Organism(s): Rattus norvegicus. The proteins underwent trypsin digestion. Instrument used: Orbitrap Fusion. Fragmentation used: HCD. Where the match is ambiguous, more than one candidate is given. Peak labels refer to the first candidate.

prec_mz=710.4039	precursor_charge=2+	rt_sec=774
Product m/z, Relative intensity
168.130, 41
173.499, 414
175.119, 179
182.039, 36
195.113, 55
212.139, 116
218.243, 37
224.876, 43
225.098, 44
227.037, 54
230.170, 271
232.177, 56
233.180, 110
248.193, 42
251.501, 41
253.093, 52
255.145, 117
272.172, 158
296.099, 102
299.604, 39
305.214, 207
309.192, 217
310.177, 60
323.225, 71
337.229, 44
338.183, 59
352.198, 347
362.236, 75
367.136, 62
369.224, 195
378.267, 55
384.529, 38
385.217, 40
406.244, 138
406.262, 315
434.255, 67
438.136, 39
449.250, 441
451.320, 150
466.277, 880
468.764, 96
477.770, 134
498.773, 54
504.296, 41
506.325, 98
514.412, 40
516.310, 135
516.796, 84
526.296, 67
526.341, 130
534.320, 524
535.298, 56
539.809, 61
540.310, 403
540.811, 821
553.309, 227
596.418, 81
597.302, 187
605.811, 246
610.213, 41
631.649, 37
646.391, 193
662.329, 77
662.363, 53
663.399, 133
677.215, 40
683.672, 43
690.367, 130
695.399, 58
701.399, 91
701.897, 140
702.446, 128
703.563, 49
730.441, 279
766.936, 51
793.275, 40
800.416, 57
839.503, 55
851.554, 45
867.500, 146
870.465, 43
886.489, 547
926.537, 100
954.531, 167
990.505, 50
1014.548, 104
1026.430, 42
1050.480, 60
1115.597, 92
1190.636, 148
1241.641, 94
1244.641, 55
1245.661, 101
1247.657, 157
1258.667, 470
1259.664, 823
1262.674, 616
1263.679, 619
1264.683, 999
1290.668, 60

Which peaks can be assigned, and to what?
175.119 y1 +R, 272.172 y2 +P, 369.224 y3 +P, 466.277 y4 +P, 553.309 y5 +S, 690.367 y6 +H, 886.489 y8 +PV, 1014.548 y9 +Q, 406.262 b1 +(tmtpro)-T, 534.320 b2 +Q, 730.441 b4 +PV, 867.500 b5 +H, 434.255 b5++, 954.531 b6 +S, 477.770 b6++, 526.296 b7++ +P, 255.145 y2-NH3, 352.198 y3-NH3, 449.250 y4-NH3, 535.298 y5-H2O, 498.773 y9-H2O++, 516.310 b2-H2O, 468.764 b6-H2O++, 378.267 a1, 506.325 a2, 702.446 a4, 839.503 a5, 926.537 a6, 701.399 precursor-H2O++, 701.897 precursor-NH3++, 305.214 cleaved tag

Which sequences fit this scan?
  (tmtpro)-TQPVHSPPPR | very strong

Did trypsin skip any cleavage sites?
Zero.